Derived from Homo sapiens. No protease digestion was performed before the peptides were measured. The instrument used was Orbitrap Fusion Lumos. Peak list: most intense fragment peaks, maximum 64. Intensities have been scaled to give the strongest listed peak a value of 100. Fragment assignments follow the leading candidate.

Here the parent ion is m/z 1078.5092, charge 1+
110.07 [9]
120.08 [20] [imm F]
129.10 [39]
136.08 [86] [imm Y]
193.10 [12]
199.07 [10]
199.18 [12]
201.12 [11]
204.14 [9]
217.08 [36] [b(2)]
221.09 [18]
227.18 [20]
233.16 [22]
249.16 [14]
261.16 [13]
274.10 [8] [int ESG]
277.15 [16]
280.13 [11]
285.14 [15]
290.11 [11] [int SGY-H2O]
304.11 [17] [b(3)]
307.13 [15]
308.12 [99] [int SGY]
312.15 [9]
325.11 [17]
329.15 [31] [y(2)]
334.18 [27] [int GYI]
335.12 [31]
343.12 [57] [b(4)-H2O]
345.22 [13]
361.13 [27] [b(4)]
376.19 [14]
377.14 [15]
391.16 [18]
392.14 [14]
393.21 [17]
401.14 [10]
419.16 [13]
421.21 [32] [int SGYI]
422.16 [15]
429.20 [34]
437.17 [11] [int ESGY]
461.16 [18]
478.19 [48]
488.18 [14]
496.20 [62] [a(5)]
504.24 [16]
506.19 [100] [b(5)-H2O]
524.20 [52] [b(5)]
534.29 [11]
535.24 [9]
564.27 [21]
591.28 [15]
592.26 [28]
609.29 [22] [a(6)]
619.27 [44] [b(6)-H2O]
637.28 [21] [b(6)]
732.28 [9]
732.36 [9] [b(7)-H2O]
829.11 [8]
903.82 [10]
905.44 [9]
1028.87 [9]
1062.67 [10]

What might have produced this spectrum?
SESGYILFY (high)

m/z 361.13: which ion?
Ion: b(4). m/z: 361.13. Corresponds to the first 4 residues (SESG), charge 1+.